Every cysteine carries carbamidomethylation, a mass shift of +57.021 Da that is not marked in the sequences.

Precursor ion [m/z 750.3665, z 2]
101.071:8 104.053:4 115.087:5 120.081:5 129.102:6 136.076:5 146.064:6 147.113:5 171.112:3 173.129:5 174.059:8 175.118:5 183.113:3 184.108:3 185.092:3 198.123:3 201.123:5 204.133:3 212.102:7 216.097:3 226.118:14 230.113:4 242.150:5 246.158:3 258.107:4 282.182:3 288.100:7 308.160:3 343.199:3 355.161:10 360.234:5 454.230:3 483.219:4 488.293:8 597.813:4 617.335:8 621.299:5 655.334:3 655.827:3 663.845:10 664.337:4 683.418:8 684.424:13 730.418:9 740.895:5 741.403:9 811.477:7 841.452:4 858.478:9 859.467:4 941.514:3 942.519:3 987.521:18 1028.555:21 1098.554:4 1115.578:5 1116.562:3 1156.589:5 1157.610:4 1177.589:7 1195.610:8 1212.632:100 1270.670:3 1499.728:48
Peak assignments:
* 147.113 = y1 +K
* 204.133 = y2 +G
* 360.234 = y3 +R
* 488.293 = y4 +Q
* 617.335 = y5 +E
* 730.418 = y6 +L
* 858.478 = y7 +Q
* 987.521 = y8 +E
* 1115.578 = y9 +Q
* 1212.632 = y10 +P
* 663.845 = y11^2 +N
* 174.059 = b1 +(+42.01)-M
* 288.100 = b2 +N
* 129.102 = y1-H2O
* 841.452 = y7-NH3
* 1098.554 = y9-NH3
* 1195.610 = y10-NH3
* 597.813 = y10-H2O^2
* 146.064 = a1
* 1499.728 = parent
* 184.108 = NP-CO internal
* 198.123 = PQ-CO internal
* 212.102 = NP internal
* 226.118 = PQ internal
* 230.113 = QE-CO internal
* 242.150 = QL internal
* 258.107 = QE internal
* 355.161 = PQE internal
* 483.219 = PQEQ internal
* 101.071 = immonium Q
* 104.053 = immonium M
Sequence: (+42.01)-MNPQEQLEQRGK (prob. 99%)
Calculated monoisotopic mass: 1498.7198 Da
Intensity explained: 67%
Bonds covered: 11 of 11
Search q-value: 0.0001
Protein match: Beta-crystallin A2 (cryba2b, Q45FX9)
Position in protein: 1-12

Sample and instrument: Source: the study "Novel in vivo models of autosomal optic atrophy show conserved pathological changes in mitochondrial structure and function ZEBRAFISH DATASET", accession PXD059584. Sample source (organism): Danio rerio. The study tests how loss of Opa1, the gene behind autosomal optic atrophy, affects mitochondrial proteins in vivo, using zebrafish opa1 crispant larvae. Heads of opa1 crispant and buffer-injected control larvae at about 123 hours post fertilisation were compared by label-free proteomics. Experimental condition: material: larval heads. Proteolysis was carried out with trypsin. MS used: Q Exactive. Where isotope peaks gave a fragment's charge, it was converted to its singly charged m/z.